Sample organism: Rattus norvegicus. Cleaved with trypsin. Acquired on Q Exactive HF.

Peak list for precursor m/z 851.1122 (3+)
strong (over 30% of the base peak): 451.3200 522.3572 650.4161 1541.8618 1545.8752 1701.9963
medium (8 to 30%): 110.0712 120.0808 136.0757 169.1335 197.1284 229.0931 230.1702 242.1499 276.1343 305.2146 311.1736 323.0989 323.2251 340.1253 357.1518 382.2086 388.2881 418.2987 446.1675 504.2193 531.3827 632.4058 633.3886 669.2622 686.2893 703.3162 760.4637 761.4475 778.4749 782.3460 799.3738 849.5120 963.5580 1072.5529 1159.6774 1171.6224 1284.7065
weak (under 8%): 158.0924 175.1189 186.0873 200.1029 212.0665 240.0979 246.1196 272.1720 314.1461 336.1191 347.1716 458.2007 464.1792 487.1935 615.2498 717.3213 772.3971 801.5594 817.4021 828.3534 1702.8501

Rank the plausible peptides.
NNQFQALLQYGDPVNAQQAK(tmtpro)
Probability correct: 0.99
Could also be: none found

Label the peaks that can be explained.
- y2, 522.3572
- y1, 451.3200
- y3, 650.4161
- y4, 778.4749
- b3, 357.1518
- int(PVN), 311.1736
- y6, 963.5580
- int(PV-28), 169.1335
- y3-17, 633.3886
- y4-17, 761.4475
- y5, 849.5120
- y8, 1159.6774
- b6, 703.3162
- int(PVNA), 382.2086
- b6-17, 686.2893
- b7-17, 799.3738
- imm(Y), 136.0757
- b4, 504.2193
- imm(F), 120.0808
- cleaved tag, 305.2146
- b3-17, 340.1253
- b2, 229.0931
- int(PV), 197.1284
- y4-18, 760.4637
- int(LQ), 242.1499
- int(QF), 276.1343
- y3-18, 632.4058
- int(QYGD), 464.1792
- int(QA), 200.1029
- int(YGD), 336.1191
- int(FQA), 347.1716
- int(NAQ), 314.1461
- int(NA), 186.0873
- int(NA-28), 158.0924
- b4-17, 487.1935
- b2-17, 212.0665
- b5-17, 615.2498

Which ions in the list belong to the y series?
y1, y2, y3, y4, y5, y6 and y8.

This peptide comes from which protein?
Polypyrimidine tract-binding protein 2 (Ptbp2, Q66H20), residues 216 to 235.

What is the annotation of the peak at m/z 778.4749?
m/z 778.4749: y4, the last 4 residues (QQAK), charge 1+.

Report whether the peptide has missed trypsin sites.
There are none.